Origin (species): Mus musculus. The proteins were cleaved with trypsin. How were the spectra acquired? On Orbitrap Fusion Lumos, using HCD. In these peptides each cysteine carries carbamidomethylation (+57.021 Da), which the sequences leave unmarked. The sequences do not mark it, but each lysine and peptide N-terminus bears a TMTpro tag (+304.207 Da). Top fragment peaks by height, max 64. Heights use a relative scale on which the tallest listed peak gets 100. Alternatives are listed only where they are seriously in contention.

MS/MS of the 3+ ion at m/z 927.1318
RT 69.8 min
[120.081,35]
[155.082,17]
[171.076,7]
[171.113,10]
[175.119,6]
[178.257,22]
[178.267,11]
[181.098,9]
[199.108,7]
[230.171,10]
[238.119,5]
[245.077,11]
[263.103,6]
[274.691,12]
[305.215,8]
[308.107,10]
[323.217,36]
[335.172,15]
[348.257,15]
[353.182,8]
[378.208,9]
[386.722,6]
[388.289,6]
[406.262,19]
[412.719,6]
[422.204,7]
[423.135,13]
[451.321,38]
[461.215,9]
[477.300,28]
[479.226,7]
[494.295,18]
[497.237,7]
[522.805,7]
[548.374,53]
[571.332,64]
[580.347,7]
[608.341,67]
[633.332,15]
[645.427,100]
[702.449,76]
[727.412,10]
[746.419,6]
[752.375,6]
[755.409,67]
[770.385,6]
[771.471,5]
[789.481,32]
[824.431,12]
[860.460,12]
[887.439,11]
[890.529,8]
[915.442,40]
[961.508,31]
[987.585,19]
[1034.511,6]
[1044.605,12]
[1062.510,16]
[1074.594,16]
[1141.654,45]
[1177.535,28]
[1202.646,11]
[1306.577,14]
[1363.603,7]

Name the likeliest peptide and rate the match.
TAMFCFDEGSSTPGPTSGPPK - 90%

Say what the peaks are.
y3 (645.427) | y4 (702.449) | b3 (608.341) | b4 (755.409) | y9(2+) (571.332) | y2 (548.374) | y9 (1141.654) | b5 (915.442) | y1 (451.321) | y3(2+) (323.217) | imm. F (120.081) | y5 (789.481) | b7 (1177.535) | b2 (477.300) | b1 (406.262) | y7 (987.585) | y7(2+) (494.295) | int PG (155.082) | b6 (1062.510) | b8 (1306.577) | int CFD (423.135) | y2(2+) (274.691) | y8 (1044.605) | int DE (245.077) | a4 (727.412) | int TP-CO (171.113) | int FC (308.107) | int TP-H2O (181.098) | y6 (890.529) | cleaved tag (305.215) | int TPGP (353.182) | b9 (1363.603) | int TP (199.108) | a3 (580.347) | y8(2+) (522.805) | int PGPTSG (497.237) | int FD (263.103) | a6 (1034.511) | y5-H2O (771.471)

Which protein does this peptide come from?
Synaptopodin 2-like protein (Synpo2l, Q8BWB1), residues 859 to 879.

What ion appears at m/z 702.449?
The signal at m/z 702.449 corresponds to y4, namely the last 4 residues (GPPK), charge 1+.

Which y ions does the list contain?
y1, y2, y3, y4, y5, y6, y7, y8 and y9.

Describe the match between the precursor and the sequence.
The computed m/z is 927.1236; the error is therefore +8.8 ppm.